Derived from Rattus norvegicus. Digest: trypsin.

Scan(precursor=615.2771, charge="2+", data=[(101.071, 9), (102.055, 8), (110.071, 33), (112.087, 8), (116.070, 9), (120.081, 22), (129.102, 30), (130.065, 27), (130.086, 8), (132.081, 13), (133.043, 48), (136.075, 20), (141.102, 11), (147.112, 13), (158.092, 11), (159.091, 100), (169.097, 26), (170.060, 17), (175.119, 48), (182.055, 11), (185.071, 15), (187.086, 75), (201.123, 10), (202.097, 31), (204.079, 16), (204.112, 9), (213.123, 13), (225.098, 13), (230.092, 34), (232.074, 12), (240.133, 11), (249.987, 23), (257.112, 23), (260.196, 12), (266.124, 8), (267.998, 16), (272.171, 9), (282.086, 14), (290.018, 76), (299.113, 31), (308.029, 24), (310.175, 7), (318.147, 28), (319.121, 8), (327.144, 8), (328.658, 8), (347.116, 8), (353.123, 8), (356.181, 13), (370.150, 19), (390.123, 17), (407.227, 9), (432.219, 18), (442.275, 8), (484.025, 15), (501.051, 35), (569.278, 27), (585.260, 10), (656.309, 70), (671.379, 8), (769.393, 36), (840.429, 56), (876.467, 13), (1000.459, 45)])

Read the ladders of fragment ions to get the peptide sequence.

The precursor at m/z 615.2771, charge 2+, has a neutral mass of 1228.540 Da.

Take water plus a proton (19.018) as the start and read the y series from the C-terminus:
y1 175.119: +156.101 = R
y3 432.219: +257.100 = maybe A + W, or C(+57.02) + P, or E + Q; order not shown
y4 569.278: +137.059 = H
y5 656.309: +87.031 = S
y6 769.393: +113.084 = L/I
y7 840.429: +71.036 = A
y8 1000.459: +160.030 = C(+57.02)
Subtract the last y ion from the whole peptide (MH+): 229.09 = maybe D + N, or Q + T; order not shown

The b series goes from the N-terminus, and its starting value is a proton (1.007):
b(n) 230.092: +229.085 = maybe D + N; order not shown
b(n) 390.123: +160.031 = C(+57.02)

Together the steps give [229.085 Da]C[Carbamidomethyl]ALSH[257.100 Da]R, with each open stretch written as its mass. I and L are not distinguished.

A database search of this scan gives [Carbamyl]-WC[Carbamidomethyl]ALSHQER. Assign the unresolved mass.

229.085 Da is [Carbamyl]-W, whose residues add up to 229.085.
257.100 Da is QE, whose residues add up to 257.101.
Whole peptide: calculated 1228.541 Da, measured 1228.540.

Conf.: 0.90
Explained peaks: 159.091 = imm(W), 656.309 = y5+, 840.429 = y7+, 175.119 = y1+, 133.043 = imm(C(cam)), 1000.459 = y8+, 769.393 = y6+, 230.092 = b1+, 110.071 = imm(H), 202.097 = a1+, 569.278 = y4+, 432.219 = y3+, 390.123 = b2+, 158.092 = y1-NH3+, 101.071 = imm(Q), 328.658 = y5++, 102.055 = imm(E), 112.087 = imm(R-NH3)